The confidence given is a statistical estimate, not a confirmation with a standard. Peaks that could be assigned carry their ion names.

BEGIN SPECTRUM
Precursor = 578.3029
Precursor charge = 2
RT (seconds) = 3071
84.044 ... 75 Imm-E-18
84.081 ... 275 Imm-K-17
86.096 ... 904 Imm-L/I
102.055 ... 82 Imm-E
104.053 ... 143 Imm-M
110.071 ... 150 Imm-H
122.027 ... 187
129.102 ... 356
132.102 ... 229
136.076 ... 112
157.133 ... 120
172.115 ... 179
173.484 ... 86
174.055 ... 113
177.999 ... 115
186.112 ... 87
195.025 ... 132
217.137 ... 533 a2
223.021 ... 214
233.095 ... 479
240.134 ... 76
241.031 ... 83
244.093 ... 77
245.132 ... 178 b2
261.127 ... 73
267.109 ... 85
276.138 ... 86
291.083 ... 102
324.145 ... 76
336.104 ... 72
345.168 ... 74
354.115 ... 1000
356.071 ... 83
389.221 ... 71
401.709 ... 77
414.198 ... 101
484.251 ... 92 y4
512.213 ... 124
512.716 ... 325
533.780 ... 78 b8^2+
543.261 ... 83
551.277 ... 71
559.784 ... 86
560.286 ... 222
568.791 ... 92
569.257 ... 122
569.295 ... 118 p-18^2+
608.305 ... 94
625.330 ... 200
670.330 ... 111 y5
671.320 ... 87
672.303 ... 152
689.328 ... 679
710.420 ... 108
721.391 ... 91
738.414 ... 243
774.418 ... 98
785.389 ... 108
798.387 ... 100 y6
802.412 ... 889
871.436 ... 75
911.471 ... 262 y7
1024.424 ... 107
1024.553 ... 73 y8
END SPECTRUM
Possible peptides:
- MLLQWHEKA (99%)
Elemental formula: C53H82N14O13S
Explained intensity: 27%
Bonds covered: 6 of 8
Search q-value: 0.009
Protein: Actin-related protein 2/3 complex subunit 5 (ARPC5, O15511)
Location: 124-132
Taxon: Homo sapiens
Residues the ladder does not order: H6-K8

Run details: Sample from Homo sapiens. Enzyme field: none; sample not digested. Instrument and fragmentation method: Orbitrap Fusion, HCD.